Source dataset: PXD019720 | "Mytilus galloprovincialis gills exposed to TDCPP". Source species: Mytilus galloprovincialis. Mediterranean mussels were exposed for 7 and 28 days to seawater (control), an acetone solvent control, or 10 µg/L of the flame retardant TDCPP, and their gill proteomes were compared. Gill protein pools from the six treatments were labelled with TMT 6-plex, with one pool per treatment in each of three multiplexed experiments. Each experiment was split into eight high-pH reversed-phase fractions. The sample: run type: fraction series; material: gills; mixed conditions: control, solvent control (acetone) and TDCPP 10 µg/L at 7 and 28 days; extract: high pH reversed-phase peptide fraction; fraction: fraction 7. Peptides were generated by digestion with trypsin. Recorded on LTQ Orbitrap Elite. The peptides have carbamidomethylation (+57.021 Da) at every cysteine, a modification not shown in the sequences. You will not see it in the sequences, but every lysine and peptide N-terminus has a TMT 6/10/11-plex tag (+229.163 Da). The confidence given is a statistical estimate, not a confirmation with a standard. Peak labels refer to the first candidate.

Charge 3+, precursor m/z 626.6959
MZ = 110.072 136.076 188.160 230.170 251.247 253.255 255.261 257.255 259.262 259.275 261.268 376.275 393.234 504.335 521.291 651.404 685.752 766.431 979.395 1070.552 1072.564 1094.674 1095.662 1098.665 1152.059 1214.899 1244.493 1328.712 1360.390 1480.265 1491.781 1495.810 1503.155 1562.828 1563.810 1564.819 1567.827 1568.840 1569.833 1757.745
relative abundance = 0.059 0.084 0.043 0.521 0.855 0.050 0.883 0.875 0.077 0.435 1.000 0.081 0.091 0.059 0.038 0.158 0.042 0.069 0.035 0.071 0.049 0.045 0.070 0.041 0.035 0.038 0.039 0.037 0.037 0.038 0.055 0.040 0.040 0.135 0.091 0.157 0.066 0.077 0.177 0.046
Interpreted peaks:
| m/z | ion |
|---|---|
| 376.275 | y(1) +K |
| 504.335 | y(2) +Q |
| 651.404 | y(3) +F |
| 766.431 | y(4) +D |
| 393.234 | b(1) +Y |
| 521.291 | b(2) +Q |
| 136.076 | Imm-Y |
| 230.170 | tag ion |
Interpretation: YQSFKDFQK
Confidence: fairly confident
Close rivals: none
Elemental formula: C80[13C]12H139N16[15N]3O22
Calculated monoisotopic mass: 1877.0656 Da
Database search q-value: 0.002
Protein: RNA helicase (MGAL_10B028600, A0A8B6HFM6)
Precursor neutral mass: 1877.066 Da
Order not fixed by the main ion series: S3-K5